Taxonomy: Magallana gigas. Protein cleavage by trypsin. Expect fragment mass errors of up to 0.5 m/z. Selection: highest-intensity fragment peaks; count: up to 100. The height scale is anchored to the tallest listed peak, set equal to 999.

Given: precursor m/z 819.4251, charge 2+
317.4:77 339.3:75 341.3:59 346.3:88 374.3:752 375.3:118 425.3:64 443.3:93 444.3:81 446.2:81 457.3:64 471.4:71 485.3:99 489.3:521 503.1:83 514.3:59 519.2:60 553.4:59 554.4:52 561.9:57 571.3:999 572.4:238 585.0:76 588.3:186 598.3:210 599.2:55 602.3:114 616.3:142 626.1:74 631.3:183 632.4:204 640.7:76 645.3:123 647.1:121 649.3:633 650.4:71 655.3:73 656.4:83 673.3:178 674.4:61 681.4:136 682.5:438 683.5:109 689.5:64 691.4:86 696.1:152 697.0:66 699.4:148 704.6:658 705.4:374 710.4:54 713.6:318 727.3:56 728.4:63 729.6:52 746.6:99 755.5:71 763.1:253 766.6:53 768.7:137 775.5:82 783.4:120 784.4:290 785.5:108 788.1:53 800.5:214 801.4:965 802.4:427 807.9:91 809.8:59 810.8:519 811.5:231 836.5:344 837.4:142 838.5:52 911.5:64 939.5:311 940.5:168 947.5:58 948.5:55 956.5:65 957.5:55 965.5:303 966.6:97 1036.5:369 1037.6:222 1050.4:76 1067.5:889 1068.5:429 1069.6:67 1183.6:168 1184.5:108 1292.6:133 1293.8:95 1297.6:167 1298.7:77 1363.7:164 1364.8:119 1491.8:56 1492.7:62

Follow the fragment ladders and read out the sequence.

Precursor at m/z 819.4251 and 2+, hence neutral mass 1636.836 Da.

y series, reading in from the C-terminus, initial value water plus a proton (19.018):
y? 346.3: +327.3 = residues not identified by this step
y? 571.3: +225.0 = a gap that may be K/Q + P (this step gives no order)
y? 699.4: +128.1 = K/Q
y? 836.5: +137.1 = H
y? 965.5: +129.0 = E
y? 1036.5: +71.0 = A
y? 1183.6: +147.1 = F
y? 1297.6: +114.0 = N
The gap from the last y ion to the whole peptide (MH+) is 340.2, which corresponds to residues not identified by this step

b ladder as read from the N-terminus, with a proton (1.007) as the base:
b? 341.3: +340.3 = residues not identified by this step
b? 602.3: +261.0 = a gap that may be C(+57.02) + T, or F + N, or M(+15.99) + N (this step gives no order)
b? 673.3: +71.0 = A
b? 939.5: +266.2 = a gap that may be E + H (this step gives no order)
b? 1067.5: +128.0 = K/Q
b? 1292.6: +225.1 = a gap that may be K/Q + P (this step gives no order)
b? 1363.7: +71.1 = A
b? 1491.8: +128.1 = K/Q
(MH+ - H2O) less the final b ion: 128.0 = K/Q

These steps get as far as {340.3}NFAEH(K/Q){225.1}A(K/Q)(K/Q), leaving the gaps open.

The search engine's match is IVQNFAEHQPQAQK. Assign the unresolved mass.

340.3: IVQ, 340.211 by calculation
225.1: PQ, 225.111 by calculation
The whole peptide comes to 1636.832 Da, against 1636.836 measured.

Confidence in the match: 0.99
Annotated peaks: 341.3: b3, 346.3: y3, 457.3: y4-NH3, 571.3: y5, 572.4: y5 isotope, 602.3: b5, 645.3: a6, 649.3: y11++, 655.3: b6-H2O, 656.4: b6-NH3, 673.3: b6, 674.4: b6 isotope, 681.4: y6-H2O, 682.5: b12++, 699.4: y6, 713.6: y12++, 746.6: b13++, 763.1: y13++, 784.4: b7-H2O, 785.5: b7-H2O isotope, 810.8: prec-H2O++, 836.5: y7, 837.4: y7 isotope, 911.5: a8, 939.5: b8, 940.5: b8 isotope, 947.5: y8-H2O, 965.5: y8, 966.6: y8 isotope, 1036.5: y9, 1037.6: y9 isotope, 1050.4: b9-NH3, 1067.5: b9, 1068.5: b9 isotope, 1183.6: y10, 1184.5: y10 isotope, 1292.6: b11, 1293.8: b11 isotope, 1297.6: y11, 1298.7: y11 isotope, 1363.7: b12, 1364.8: b12 isotope, 1491.8: b13, 1492.7: b13 isotope